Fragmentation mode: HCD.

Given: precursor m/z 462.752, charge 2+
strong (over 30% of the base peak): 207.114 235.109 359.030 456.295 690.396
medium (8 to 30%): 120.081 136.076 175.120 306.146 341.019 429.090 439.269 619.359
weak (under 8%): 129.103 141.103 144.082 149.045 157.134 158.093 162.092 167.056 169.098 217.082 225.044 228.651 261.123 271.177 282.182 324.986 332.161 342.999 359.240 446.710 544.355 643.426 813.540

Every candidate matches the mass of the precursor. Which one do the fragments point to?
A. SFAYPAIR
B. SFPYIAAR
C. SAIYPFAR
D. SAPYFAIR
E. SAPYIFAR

Candidate A.

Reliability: confident
Peak annotations: 120.081 [immonium F] | 136.076 [immonium Y] | 141.103 [int(PA-CO)] | 158.093 [y1-NH3] | 169.098 [int(PA)] | 175.120 [y1] | 207.114 [a2] | 228.651 [y4++] | 235.109 [b2] | 261.123 [int(YP)] | 271.177 [y2-NH3] | 282.182 [int(PAI)] | 306.146 [b3] | 332.161 [int(AYP)] | 359.240 [y3] | 439.269 [y4-NH3] | 456.295 [y4] | 619.359 [y5] | 690.396 [y6]